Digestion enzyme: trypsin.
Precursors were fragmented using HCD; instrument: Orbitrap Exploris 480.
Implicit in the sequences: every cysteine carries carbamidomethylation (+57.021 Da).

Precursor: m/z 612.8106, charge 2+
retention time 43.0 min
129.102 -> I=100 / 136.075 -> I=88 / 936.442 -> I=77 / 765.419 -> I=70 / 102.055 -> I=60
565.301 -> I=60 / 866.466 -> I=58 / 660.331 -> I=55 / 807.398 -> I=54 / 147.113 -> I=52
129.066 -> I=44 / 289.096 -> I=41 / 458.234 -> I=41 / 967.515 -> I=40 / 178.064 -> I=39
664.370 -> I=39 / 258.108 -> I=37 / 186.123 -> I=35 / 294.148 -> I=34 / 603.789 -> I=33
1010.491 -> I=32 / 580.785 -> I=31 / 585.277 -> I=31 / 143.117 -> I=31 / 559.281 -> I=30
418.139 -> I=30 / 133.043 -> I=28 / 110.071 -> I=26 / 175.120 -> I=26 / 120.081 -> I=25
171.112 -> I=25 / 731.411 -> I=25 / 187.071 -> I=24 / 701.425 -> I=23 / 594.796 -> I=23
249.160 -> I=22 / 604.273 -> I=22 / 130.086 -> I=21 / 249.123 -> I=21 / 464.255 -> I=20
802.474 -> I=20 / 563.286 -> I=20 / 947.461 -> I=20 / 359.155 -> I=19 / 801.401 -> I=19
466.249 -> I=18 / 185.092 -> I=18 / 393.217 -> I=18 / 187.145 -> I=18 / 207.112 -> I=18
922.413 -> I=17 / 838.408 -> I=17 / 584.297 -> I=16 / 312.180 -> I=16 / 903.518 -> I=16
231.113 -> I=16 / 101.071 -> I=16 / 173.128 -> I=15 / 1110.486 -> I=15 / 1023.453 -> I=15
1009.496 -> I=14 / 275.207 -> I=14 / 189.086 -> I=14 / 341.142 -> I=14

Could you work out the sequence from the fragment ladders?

A neutral mass of 1223.607 Da follows from the precursor at m/z 612.8106 with charge 2+.

y ladder from the C-terminus, baseline water + proton = 19.018:
y1 147.113: +128.095 = K
y2 294.148: +147.035 = M(+15.99)
y3 393.217: +99.069 = V
y4 464.255: +71.038 = A
y5 565.301: +101.046 = T
y6 664.370: +99.069 = V
y7 765.419: +101.049 = T
y8 866.466: +101.047 = T
y9 967.515: +101.049 = T
Step from the final y ion to the whole peptide (MH+): 257.10 = a gap consistent with A + W, or C(+57.02) + P, or E + Q

We read the b series from the N-terminus, starting from a proton (1.007):
b(n) 129.066: +128.059 = a gap consistent with Q, or A + G
b(n) 258.108: +129.042 = E
b(n) 359.155: +101.047 = T

The steps fix [128.059 Da]ETTTVTAVM[Oxidation]K, where a mass stands for residues that they leave open.

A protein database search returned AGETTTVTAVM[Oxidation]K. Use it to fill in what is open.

128.059: AG, 128.059 by calculation
Peptide mass: 1223.607 Da (calculated).

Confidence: very high, 99%
Fragment matches:
m/z 101.071: a2+
m/z 102.055: Imm-E
m/z 129.066: b2+
m/z 129.102: y1-H2O+
m/z 130.086: y1-NH3+
m/z 147.113: y1+
m/z 258.108: b3+
m/z 294.148: y2+
m/z 341.142: b4-H2O+
m/z 359.155: b4+
m/z 393.217: y3+
m/z 464.255: y4+
m/z 565.301: y5+
m/z 664.370: y6+
m/z 765.419: y7+
m/z 866.466: y8+
m/z 903.518: y9-CH4SO+
m/z 967.515: y9+
Probably co-isolated: CQEFTTPEGR, 2+, precursor 612.77. Ions: y1+ 175.120, b2+ 289.096, b3+ 418.139, y4+ 458.234, y5+ 559.281, y6+ 660.331, y7+ 807.398, y8+ 936.442